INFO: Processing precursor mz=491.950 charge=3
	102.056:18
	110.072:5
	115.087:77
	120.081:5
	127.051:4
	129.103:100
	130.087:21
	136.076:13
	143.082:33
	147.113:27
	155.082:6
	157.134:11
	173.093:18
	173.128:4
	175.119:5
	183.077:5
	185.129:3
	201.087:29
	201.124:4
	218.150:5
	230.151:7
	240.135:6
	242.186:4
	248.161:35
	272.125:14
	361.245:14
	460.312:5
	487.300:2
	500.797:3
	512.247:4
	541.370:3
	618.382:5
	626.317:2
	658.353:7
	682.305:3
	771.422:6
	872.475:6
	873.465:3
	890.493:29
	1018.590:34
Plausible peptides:
- AAEAIKGNTGTVITK 99%
PTMs: none
Chemical formula: C63H112N18O22
Monoisotopic mass: 1472.8199 Da
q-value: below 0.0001
Protein: Carbamate kinase (yqeA, A0A0B7GV03)
Position in protein: 298-312
Precursor neutral mass: 1472.828 Da
Identified fragments:
	102.056:18 immonium E
	110.072:5 ?
	115.087:77 a2
	120.081:5 ?
	127.051:4 ?
	129.103:100 y1-H2O
	130.087:21 y1-NH3
	136.076:13 ?
	143.082:33 b2
	147.113:27 y1
	155.082:6 ?
	157.134:11 internal AI-CO
	173.093:18 internal AE-CO
	173.128:4 internal TV-CO
	175.119:5 ?
	183.077:5 internal AE-H2O
	185.129:3 internal AI
	201.087:29 internal AE
	201.124:4 internal TV
	218.150:5 ?
	230.151:7 y2-H2O
	240.135:6 ?
	242.186:4 internal IK
	248.161:35 y2
	272.125:14 b3
	361.245:14 y3
	460.312:5 y4
	487.300:2 ?
	500.797:3 y10-H2O(2+)
	512.247:4 ?
	541.370:3 ?
	618.382:5 y6
	626.317:2 ?
	658.353:7 ?
	682.305:3 ?
	771.422:6 ?
	872.475:6 ?
	873.465:3 y9-NH3
	890.493:29 y9
	1018.590:34 y10

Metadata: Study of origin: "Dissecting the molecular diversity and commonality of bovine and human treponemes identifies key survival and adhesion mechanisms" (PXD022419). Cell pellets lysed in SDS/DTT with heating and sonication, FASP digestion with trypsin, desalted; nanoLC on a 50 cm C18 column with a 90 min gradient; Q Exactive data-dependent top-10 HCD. Recorded for this sample: material: cell pellet. The peptides come from proteins digested with trypsin. For these measurements the instrument was Q Exactive.